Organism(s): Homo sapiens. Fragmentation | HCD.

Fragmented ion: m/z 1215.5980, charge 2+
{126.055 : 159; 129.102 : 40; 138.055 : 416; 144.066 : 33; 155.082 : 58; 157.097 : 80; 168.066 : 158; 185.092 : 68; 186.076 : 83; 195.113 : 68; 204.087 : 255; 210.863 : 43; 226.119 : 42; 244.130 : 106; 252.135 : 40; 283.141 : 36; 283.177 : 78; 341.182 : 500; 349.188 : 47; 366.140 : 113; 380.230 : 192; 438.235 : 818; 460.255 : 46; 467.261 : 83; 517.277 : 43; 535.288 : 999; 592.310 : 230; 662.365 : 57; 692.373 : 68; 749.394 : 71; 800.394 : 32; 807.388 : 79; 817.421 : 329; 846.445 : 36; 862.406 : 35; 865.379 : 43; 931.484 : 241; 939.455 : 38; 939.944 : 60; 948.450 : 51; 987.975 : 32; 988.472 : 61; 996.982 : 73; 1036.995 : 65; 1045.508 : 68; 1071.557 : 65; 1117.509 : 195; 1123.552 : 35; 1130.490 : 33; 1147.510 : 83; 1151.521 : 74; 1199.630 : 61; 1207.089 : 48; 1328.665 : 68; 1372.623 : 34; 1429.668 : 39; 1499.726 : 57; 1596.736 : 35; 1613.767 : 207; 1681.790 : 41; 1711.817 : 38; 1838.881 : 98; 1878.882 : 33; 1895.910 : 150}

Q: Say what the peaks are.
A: y6 (535.288) | y5 (438.235) | y4 (341.182) | y9 (817.421) | y7 (592.310) | b16 (1613.767) | internal PPGK (380.230) | b19 (1895.910) | y3 (244.130) | b18 (1838.881) | b5 (467.261) | a2 (157.097) | b16++ (807.388) | internal PGK (283.177) | b20++ (996.982) | b8 (749.394) | internal PP (195.113) | b7 (692.373) | y11 (1045.508) | b13 (1328.665) | b2 (185.092) | b11 (1071.557) | b21-NH3++ (1036.995) | b20-NH3++ (988.472) | b19-NH3++ (939.944) | internal PG (155.082) | b15 (1499.726) | b19++ (948.450) | precursor-NH3++ (1207.089) | internal GPPP (349.188) | internal PPPPA (460.255) | y3-H2O (226.119) | y17 (1681.790) | internal PPG (252.135) | b19-H2O++ (939.455) | internal PQG (283.141) | b9 (846.445) | y23++ (1123.552) | b16-NH3 (1596.736) | b19-NH3 (1878.882) | b20-H2O++ (987.975) | y9-NH3 (800.394)

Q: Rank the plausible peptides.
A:
* SPPGKPQGPPQQEGNNPQGPPPPAG - high